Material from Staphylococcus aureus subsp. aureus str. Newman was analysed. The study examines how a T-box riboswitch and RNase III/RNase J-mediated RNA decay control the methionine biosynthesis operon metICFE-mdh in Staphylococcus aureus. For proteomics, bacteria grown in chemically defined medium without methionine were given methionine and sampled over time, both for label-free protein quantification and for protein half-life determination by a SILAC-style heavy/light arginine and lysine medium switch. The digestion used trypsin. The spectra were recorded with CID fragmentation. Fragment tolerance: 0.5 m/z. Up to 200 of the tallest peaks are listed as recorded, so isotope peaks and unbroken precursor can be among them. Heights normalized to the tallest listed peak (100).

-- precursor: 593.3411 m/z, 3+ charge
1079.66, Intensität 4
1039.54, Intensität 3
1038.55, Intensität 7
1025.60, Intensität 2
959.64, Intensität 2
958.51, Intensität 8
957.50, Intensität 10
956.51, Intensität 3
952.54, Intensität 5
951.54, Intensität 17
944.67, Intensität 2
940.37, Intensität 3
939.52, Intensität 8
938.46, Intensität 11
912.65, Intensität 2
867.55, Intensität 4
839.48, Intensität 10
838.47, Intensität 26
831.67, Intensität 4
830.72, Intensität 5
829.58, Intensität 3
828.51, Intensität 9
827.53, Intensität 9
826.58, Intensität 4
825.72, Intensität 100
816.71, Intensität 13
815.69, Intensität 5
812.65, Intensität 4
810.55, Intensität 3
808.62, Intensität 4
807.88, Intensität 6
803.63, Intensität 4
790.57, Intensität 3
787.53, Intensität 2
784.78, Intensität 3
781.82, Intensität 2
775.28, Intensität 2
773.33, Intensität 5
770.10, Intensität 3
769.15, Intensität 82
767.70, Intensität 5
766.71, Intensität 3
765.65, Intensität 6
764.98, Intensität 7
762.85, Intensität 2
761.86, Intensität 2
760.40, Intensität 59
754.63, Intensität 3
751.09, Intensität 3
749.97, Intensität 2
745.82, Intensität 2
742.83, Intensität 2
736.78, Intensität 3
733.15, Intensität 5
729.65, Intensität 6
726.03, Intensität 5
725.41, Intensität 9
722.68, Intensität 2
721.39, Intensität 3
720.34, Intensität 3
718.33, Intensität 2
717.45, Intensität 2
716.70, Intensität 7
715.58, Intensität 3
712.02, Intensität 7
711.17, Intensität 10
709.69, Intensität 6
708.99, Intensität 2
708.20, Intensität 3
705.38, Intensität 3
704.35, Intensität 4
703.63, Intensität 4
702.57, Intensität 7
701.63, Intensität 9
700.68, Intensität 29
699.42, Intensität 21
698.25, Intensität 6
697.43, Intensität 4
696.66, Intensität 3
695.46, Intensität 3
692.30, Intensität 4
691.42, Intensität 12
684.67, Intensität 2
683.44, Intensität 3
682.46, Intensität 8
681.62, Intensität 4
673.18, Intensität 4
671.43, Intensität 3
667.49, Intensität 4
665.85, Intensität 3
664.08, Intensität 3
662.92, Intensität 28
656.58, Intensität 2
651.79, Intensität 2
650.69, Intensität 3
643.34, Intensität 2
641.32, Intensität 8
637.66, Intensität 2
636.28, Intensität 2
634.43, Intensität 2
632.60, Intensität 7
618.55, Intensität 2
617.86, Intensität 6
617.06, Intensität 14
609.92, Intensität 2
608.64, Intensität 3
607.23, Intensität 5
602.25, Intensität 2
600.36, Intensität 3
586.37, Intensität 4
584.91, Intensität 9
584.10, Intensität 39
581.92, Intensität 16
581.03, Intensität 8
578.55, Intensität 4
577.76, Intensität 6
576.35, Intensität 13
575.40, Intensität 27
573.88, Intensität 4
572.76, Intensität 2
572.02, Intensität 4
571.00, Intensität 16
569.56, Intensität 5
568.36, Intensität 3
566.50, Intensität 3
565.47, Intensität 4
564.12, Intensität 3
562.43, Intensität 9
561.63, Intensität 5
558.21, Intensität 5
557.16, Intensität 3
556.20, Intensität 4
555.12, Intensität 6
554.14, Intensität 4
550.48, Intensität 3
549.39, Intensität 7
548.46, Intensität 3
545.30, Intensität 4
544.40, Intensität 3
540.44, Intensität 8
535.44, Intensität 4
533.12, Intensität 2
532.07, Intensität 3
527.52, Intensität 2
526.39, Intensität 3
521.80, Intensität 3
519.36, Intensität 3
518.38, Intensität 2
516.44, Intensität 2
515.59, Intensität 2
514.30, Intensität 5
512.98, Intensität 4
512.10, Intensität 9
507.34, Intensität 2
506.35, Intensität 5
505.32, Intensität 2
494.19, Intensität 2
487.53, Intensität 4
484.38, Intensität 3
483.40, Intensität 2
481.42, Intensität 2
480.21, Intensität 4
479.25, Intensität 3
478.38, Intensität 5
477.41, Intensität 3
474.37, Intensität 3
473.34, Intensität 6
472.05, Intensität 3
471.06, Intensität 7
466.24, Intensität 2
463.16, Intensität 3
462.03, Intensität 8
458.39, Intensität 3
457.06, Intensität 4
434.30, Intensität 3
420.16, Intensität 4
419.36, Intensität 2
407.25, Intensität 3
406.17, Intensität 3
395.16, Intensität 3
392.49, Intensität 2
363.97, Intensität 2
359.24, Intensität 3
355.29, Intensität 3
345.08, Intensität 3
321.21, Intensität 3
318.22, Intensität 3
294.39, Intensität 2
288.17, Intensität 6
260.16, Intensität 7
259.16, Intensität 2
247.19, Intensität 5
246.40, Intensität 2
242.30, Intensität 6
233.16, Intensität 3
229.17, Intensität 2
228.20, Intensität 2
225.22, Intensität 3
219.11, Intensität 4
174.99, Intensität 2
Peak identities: 321.21 -> y3 | 434.30 -> y4 | 562.43 -> y5 | 691.42 -> y6 | 838.47 -> y7 | 951.54 -> y8 | 1079.66 -> y9 | 725.41 -> y13 2+ | 769.15 -> y14 2+ | 825.72 -> y15 2+ | 586.37 -> b6 | 699.42 -> b7 | 827.53 -> b8 | 682.46 -> b7-NH3 | 760.40 -> y14-H2O 2+ or y14-NH3 2+ | 816.71 -> b15 2+ or y15-H2O 2+ | 683.44 -> b7-NH3 isotope | 692.30 -> y6 isotope | 839.48 -> y7 isotope | 952.54 -> y8 isotope
What it could be: {"KLSGEAIKIFEQLSSK": "99%"}
Chemical formula: C80H136N20O25; Calculated monoisotopic mass: 1776.9985 Da; Precursor mass error: +1.6 ppm; Intensity explained: 32%; Cleavages seen: 11 of 15; Protein's organism: Staphylococcus aureus